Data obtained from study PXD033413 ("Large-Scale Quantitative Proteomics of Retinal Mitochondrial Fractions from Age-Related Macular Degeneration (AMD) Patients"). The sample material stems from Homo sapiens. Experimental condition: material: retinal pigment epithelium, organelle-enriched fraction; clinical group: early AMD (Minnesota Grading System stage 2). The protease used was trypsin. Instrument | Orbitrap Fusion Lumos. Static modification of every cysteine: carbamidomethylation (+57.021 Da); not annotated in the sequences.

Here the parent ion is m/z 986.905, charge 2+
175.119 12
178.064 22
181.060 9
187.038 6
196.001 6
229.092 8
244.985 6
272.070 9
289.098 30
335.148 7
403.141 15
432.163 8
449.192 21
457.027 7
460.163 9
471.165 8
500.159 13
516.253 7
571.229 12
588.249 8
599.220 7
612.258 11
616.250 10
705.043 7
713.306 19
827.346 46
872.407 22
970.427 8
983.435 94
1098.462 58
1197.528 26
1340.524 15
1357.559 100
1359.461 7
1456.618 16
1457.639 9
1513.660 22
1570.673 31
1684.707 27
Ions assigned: y1 +R = 175.119, y2 +C = 335.148, y3 +N = 449.192, y4 +Y = 612.258, y5 +T = 713.306, y6 +N = 827.346, y8 +GV = 983.435, y9 +D = 1098.462, y10 +V = 1197.528, y11 +C = 1357.559, y12 +V = 1456.618, y13 +G = 1513.660, y14 +G = 1570.673, y15 +N = 1684.707, b2 +CQ = 289.098, b3 +N = 403.141, b4 +G = 460.163, b6 +GV = 616.250, y3-NH3 = 432.163, y11-NH3 = 1340.524, b2-NH3 = 272.070, b5-NH3 = 500.159, b6-NH3 = 599.220, internal-NGG = 229.092
First choice: CQNGGVCVDGVNTYNCR, probability 99%
Modifications: only the fixed ones
Formula: C76H121N27O29S3
Calculated mass: 1971.7986 Da
Bonds covered: 14 of 16
From protein: Neurogenic locus notch homolog protein 2 (NOTCH2, Q04721)
Taxon: Homo sapiens